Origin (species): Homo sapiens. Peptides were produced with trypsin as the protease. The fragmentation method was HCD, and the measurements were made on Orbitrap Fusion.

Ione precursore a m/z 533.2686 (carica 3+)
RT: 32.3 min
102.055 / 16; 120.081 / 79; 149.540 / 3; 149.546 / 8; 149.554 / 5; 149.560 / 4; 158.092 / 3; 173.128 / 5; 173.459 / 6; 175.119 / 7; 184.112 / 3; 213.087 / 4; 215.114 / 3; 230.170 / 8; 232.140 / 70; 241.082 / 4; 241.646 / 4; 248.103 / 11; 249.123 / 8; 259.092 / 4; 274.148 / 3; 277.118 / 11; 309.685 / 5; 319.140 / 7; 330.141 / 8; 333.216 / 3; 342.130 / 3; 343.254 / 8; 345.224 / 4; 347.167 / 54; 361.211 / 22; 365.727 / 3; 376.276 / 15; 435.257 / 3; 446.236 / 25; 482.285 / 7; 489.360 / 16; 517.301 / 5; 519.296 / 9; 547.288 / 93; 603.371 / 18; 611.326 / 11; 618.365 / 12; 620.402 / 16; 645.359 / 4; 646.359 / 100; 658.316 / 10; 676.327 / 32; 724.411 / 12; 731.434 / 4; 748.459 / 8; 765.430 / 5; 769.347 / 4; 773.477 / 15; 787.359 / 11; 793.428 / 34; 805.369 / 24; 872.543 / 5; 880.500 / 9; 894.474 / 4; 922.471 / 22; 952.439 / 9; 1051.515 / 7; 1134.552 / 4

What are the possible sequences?
[+229.1629]-MWVFEETVN[+0.9840]GR
Match confidence: 0.99
Alternatives: none found

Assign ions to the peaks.
b3 at 646.359 | b2 at 547.288 | immonium F at 120.081 | y2 at 232.140 | y3 at 347.167 | b4 at 793.428 | y6 at 676.327 | y4 at 446.236 | y7 at 805.369 | b5 at 922.471 | b1 at 361.211 | immonium E at 102.055 | a3 at 618.365 | int(FE) at 277.118 | y7-H2O at 787.359 | y6-H2O at 658.316 | y8 at 952.439 | a2 at 519.296 | y3-NH3 at 330.141 | int(FE-CO) at 249.123 | cleaved tag at 230.170 | y1 at 175.119 | b6 at 1051.515 | a4 at 765.430 | int(EE) at 259.092 | b7-H2O at 1134.552 | a5 at 894.474 | int(EE-H2O) at 241.082 | a1 at 333.216 | y5^2+ at 274.148 | y1-NH3 at 158.092 | y2-NH3 at 215.114

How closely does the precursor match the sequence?
Against the calculated m/z of 533.2676, the error is +1.9 ppm.

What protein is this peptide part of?
Glycerol-3-phosphate dehydrogenase 1-like protein (GPD1L, Q8N335), residues 40 to 50.